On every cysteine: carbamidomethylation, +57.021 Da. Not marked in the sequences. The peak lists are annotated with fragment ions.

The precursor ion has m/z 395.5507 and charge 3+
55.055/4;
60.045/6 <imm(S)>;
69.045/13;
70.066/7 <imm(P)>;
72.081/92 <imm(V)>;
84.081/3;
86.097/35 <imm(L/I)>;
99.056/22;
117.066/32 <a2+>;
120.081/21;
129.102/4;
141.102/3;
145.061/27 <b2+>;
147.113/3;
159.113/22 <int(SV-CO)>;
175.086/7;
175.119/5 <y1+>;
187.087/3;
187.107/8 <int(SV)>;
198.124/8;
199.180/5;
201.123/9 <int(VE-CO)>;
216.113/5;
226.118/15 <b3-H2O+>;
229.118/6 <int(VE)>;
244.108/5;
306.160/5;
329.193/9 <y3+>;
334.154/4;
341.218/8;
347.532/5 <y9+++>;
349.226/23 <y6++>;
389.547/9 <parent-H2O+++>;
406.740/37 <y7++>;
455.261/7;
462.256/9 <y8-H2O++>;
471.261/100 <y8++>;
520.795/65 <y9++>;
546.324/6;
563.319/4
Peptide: GSVEDVLRPGR
Match confidence: 99%
Other contenders: nothing close
Formula: C49H85N17O17
Share of listed intensity explained: 79%
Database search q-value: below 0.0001
Source protein: Fructose-1,6-bisphosphatase (CNAG_00057, J9VKH0)
Residues: 157-167
Protein's organism: Cryptococcus neoformans
Precursor neutral mass: 1183.630 Da
Stretches of unproven order: G1-S2, V6-R8, P9-G10

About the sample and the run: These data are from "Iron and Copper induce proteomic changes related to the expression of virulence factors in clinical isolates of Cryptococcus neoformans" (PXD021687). Material from Cryptococcus neoformans VNI was analysed. Sample details: strain: clinical isolate 2807 (VNI); material: cytoplasmic protein extract of yeast cells; medium: minimal medium. Cleavage enzyme: trypsin. Spectra were acquired on Q Exactive HF.